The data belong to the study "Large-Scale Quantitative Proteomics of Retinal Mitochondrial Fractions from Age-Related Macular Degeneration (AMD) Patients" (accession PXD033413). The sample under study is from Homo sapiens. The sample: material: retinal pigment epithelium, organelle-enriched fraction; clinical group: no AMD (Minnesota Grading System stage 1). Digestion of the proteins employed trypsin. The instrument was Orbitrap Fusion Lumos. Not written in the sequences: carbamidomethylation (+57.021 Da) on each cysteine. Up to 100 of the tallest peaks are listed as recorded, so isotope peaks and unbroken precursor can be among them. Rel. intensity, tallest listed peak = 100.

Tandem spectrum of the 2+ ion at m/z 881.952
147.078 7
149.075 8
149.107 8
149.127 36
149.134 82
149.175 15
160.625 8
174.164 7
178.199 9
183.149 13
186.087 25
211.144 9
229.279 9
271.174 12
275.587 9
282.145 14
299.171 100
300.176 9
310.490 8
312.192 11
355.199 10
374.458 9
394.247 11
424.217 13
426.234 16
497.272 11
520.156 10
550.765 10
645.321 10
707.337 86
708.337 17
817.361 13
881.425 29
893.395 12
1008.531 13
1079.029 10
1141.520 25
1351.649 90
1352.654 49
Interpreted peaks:
y3	424.217
y6	707.337
y8	893.395
y10	1141.520
y12	1351.649
b2	186.087
b3	299.171
b3-NH3	282.145
b4-H2O	394.247
a3	271.174
int. LP-CO	183.149
int. LP	211.144
int. PLT	312.192
int. PLTFAD	645.321
b3 iso1	300.176
y6 iso1	708.337
y12 iso1	1352.654
Peptide call: QGLLPLTFADPADYNK (90%)
PTMs: none
Molecular formula: C81H123N19O25
Matched intensity: 60%
Bond coverage: 7 of 15
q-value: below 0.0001
Species: Homo sapiens
Observed mass: 1761.889 Da